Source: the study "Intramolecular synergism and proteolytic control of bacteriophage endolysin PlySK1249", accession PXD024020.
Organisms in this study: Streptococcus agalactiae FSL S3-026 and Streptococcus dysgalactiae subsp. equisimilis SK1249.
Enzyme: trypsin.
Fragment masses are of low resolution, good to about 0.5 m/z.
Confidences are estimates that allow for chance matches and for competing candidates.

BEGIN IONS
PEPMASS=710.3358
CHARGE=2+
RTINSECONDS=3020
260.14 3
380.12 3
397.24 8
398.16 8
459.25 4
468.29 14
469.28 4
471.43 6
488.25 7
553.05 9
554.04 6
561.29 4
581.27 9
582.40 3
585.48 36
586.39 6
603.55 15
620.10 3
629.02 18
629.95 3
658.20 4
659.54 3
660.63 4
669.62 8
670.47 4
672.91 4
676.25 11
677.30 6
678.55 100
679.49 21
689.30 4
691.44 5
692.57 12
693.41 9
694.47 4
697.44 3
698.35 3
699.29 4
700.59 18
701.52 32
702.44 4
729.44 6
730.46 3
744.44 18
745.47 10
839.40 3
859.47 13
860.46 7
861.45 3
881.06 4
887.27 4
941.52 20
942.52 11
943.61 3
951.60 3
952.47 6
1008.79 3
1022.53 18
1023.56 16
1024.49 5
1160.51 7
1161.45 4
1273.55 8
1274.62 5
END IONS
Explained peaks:
y_2: 260.14
b_3-H2O: 380.12
y_3: 397.24
b_3: 398.16
y_4: 468.29
y_4 M+1: 469.28
b_4: 561.29
y_9++: 585.48
y_10++: 629.02
b_5-H2O: 658.20
b_5: 676.25
b_5 M+1: 677.30
precursor-H2O++: 701.52
y_6: 744.44
y_6 M+1: 745.47
b_6: 839.40
y_7: 859.47
y_7 M+1: 860.46
b_7: 952.47
y_8: 1022.53
b_9: 1160.51
b_9 M+1: 1161.45
b_10: 1273.55
b_10 M+1: 1274.62
Best hit: YSM(ox)YDYLAHIK - confident, 99%
Mods: oxidation on M3; Calculated monoisotopic mass: 1418.6540 Da; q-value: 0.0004; Taxon: Streptococcus agalactiae; Measured neutral mass: 1418.657 Da; Order not shown by the fragments: none